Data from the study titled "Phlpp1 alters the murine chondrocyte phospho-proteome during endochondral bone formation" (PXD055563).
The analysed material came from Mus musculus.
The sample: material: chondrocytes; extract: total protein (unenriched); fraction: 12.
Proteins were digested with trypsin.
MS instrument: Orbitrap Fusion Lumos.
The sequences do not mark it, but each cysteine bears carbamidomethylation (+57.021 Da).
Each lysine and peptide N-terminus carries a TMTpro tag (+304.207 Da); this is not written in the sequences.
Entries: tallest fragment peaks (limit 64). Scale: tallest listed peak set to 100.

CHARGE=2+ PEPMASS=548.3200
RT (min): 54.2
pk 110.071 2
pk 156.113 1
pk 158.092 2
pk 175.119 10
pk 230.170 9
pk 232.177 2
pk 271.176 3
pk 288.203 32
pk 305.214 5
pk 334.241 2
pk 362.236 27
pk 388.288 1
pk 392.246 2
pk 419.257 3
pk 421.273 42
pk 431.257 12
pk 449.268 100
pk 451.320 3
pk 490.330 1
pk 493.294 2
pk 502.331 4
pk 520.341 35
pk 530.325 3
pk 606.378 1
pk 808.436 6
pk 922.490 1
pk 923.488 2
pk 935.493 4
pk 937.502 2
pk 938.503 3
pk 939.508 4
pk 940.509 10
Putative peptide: STLSDLR
Est. probability: 50%
Other candidates: STLSDIR (50%)
Fragment assignments, assuming the first: 158.092 [y1-NH3], 175.119 [y1], 271.176 [y2-NH3], 288.203 [y2], 305.214 [tag ion], 392.246 [b1], 493.294 [b2], 606.378 [b3], 808.436 [b5]